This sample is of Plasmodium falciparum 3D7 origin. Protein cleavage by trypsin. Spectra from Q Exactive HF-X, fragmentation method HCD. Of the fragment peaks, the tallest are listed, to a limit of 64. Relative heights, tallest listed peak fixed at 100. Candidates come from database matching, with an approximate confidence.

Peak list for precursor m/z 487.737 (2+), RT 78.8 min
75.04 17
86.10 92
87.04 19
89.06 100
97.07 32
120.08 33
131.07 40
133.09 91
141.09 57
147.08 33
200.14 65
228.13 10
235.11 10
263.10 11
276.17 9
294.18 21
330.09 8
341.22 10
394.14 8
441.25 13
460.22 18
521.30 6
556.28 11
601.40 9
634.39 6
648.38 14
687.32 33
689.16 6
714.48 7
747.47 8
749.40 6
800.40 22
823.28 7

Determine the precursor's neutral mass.
With 1.00728 as the proton mass, (m/z − 1.00728) × 2 = 973.459 Da.

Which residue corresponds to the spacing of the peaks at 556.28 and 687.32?
Measured gap 131.04 versus residue mass 131.04: a match to methionine (M).

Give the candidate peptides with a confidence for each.
SSLMDFFK, 99%

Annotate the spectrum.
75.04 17 none
86.10 92 L/I immonium
87.04 19 none
89.06 100 none
97.07 32 none
120.08 33 F immonium
131.07 40 none
133.09 91 none
141.09 57 none
147.08 33 a2
200.14 65 none
228.13 10 none
235.11 10 none
263.10 11 none
276.17 9 y2-H2O
294.18 21 y2
330.09 8 none
341.22 10 none
394.14 8 MDF internal
441.25 13 y3
460.22 18 none
521.30 6 none
556.28 11 y4
601.40 9 none
634.39 6 none
648.38 14 none
687.32 33 y5
689.16 6 none
714.48 7 none
747.47 8 none
749.40 6 none
800.40 22 y6
823.28 7 none

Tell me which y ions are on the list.
y2, y3, y4, y5 and y6.